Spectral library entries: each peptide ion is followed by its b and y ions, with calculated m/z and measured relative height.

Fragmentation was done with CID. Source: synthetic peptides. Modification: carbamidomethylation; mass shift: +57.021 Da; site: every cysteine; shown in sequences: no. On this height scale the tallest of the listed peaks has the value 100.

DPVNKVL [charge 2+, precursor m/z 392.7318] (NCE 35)
132.102(36.01) y1
213.087(12.00) b2
231.170(7.00) y2
277.650(3.00) b5²⁺
286.692(11.00) y5²⁺
312.155(22.00) b3
327.184(33.01) b6²⁺
335.218(37.01) y6²⁺
359.265(6.00) y3
426.198(4.00) b4
473.308(43.99) y4
554.293(25.00) b5
572.377(32.01) y5
653.362(100.00) b6

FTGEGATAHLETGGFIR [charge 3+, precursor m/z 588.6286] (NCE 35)
249.123(8.00) b2
288.203(2.00) y2
435.187(3.00) b4
436.698(1.00) b9²⁺
492.209(1.00) b5
515.277(2.00) y9²⁺
549.314(3.00) y5
550.796(3.00) y10²⁺
557.762(3.00) b11²⁺
563.246(2.00) b6
601.320(6.00) y11²⁺
636.838(5.00) y12²⁺
650.362(6.00) y6
665.349(14.00) y13²⁺
729.870(6.00) y14²⁺
758.381(100.00) y15²⁺
779.405(3.00) y7
808.905(12.00) y16²⁺
892.489(2.00) y8

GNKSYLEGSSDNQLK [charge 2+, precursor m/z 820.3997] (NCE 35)
260.197(2.00) y2
300.167(3.00) b3
387.199(8.00) b4
388.255(2.00) y3
396.698(1.00) b7²⁺
468.725(1.00) b9²⁺
502.298(31.01) y4
550.262(10.00) b5
617.325(7.00) y5
626.776(16.00) b12²⁺
663.346(28.00) b6
690.805(2.00) b13²⁺
704.357(20.00) y6
734.868(37.99) y13²⁺
747.347(8.00) b14²⁺
791.389(18.01) y7
792.389(41.99) b7
848.411(100.00) y8
849.410(30.00) b8
936.442(9.00) b9
977.453(68.02) y9
1023.474(4.00) b10
1090.537(52.98) y10
1138.501(32.01) b11
1252.544(25.00) b12
1253.601(42.99) y11
1340.633(50.00) y12
1380.603(8.00) b13
1493.687(9.00) b14

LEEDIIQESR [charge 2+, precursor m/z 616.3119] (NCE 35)
175.119(2.60) y1
243.134(35.06) b2
262.151(20.78) y2
372.177(16.88) b3
373.214(6.49) y6²⁺
391.194(32.47) y3
430.727(9.09) y7²⁺
487.203(28.56) b4
495.249(16.88) y8²⁺
519.252(85.69) y4
559.770(18.18) y9²⁺
600.288(70.12) b5
632.336(100.00) y5
713.372(33.76) b6
745.420(20.78) y6
841.430(22.08) b7
860.447(33.76) y7
970.473(19.48) b8
989.490(92.19) y8
1057.505(18.18) b9
1118.532(6.49) y9

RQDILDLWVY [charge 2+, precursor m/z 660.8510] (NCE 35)
281.150(5.00) y2
427.740(1.00) b7²⁺
467.229(3.00) y3
513.278(3.00) b4
520.780(27.00) b8²⁺
570.314(100.00) b9²⁺
580.313(2.00) y4
626.362(3.00) b5
741.389(4.00) b6
854.473(9.00) b7
1040.552(18.01) b8
1139.621(6.00) b9

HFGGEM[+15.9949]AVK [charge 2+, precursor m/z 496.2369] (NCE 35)
147.113(1.00) y1
246.181(2.00) y2
285.135(39.99) b2
317.218(1.00) y3
338.131(4.00) b6²⁺
342.156(2.00) b3
373.650(5.00) b7²⁺
423.184(2.00) b8²⁺
427.707(4.00) y8²⁺
464.254(100.00) y4
528.220(4.00) b5
650.318(5.00) y6
675.255(4.00) b6
707.339(60.01) y7
746.293(10.00) b7
845.361(15.00) b8
854.408(39.99) y8

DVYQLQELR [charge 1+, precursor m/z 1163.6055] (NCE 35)
506.225(2.00) b4
545.304(1.00) y4
619.309(5.00) b5
658.388(3.00) y5
747.367(1.00) b6
786.447(2.00) y6
876.410(4.00) b7
949.510(5.00) y7
989.494(1.00) b8
1048.579(100.00) y8

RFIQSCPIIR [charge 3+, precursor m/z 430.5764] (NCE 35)
175.119(2.00) y1
201.147(7.00) y3²⁺
249.674(23.00) y4²⁺
273.163(10.00) b4²⁺
288.203(4.00) y2
316.679(21.00) b5²⁺
329.689(6.00) y5²⁺
373.205(18.01) y6²⁺
396.695(34.01) b6²⁺
401.287(4.00) y3
417.261(5.00) b3
498.340(100.00) y4
501.763(3.00) b8²⁺
545.319(10.00) b4
558.305(3.00) b9²⁺
632.352(6.00) b5
658.370(4.00) y5
745.403(6.00) y6
792.382(7.00) b6

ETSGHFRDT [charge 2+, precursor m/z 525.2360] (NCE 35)
231.098(5.00) b2
235.092(2.00) y2
318.130(7.00) b3
338.164(18.99) y5²⁺
366.675(13.00) y6²⁺
375.151(1.00) b4
391.194(21.00) y3
408.193(18.99) b7²⁺
410.191(62.01) y7²⁺
460.715(46.00) y8²⁺
465.707(100.00) b8²⁺
512.210(14.00) b5
538.262(54.98) y4
659.278(12.00) b6
675.321(13.00) y5
732.342(15.00) y6
815.379(2.00) b7
819.374(24.00) y7

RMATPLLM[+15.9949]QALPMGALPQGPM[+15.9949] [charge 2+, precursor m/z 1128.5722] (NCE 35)
320.127(2.00) y3
460.234(5.00) b4
545.239(72.02) y5
658.323(10.00) y6
670.370(3.00) b6
783.455(8.00) b7
786.381(6.00) y8
856.456(1.00) b16²⁺
904.983(1.00) b17²⁺
930.490(6.00) b8
969.012(4.00) b18²⁺
997.523(12.00) b19²⁺
1014.475(100.00) y10
1046.049(4.00) b20²⁺
1058.549(5.00) b9
1198.596(2.00) y12
1242.670(100.00) b11
1326.654(2.00) y13
1339.723(1.00) b12
1470.763(8.00) b13
1473.690(3.00) y14
1527.784(2.00) b14
1586.774(1.00) y15
1598.822(11.00) b15
1711.906(77.98) b16
1796.911(5.00) y17
1937.017(5.00) b18
1994.038(4.00) b19

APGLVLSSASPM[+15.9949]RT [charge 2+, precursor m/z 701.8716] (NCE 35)
226.119(3.00) b3
276.167(2.00) y2
339.203(25.00) b4
423.202(3.00) y3
426.698(4.00) y8²⁺
438.271(35.01) b5
520.255(64.99) y4
551.355(40.99) b6
589.316(2.00) y11²⁺
607.287(75.00) y5
617.827(13.00) y12²⁺
638.387(15.00) b7
642.342(72.02) b13²⁺
666.353(30.00) y13²⁺
678.324(36.01) y6
725.419(7.00) b8
765.356(47.00) y7
796.456(25.00) b9
852.388(89.99) y8
883.488(21.00) b10
965.472(100.00) y9
980.541(2.00) b11
1064.541(58.98) y10
1127.577(2.00) b12
1177.625(2.00) y11
1234.646(9.00) y12

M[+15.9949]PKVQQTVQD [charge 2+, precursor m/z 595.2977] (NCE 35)
245.095(14.00) b2
262.103(31.01) y2
361.172(8.00) y3
373.190(2.00) b3
415.215(3.00) b7²⁺
462.219(6.00) y4
464.750(18.01) b8²⁺
472.259(10.00) b4
473.254(8.00) y8²⁺
521.780(3.00) y9²⁺
528.779(100.00) b9²⁺
600.317(1.00) b5
718.337(3.00) y6
728.376(11.00) b6
817.405(4.00) y7
829.424(12.00) b7
928.492(91.02) b8
945.500(2.00) y8
1042.553(2.00) y9

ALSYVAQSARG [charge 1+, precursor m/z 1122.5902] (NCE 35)
390.210(6.00) y4
435.224(4.00) b4
518.268(6.00) y5
534.292(15.00) b5
589.305(18.99) y6
605.329(9.00) b6
688.374(9.00) y7
733.388(4.00) b7
820.420(8.00) b8
851.437(18.01) y8
891.457(13.00) b9
938.469(15.00) y9
1047.558(100.00) b10
1051.553(7.00) y10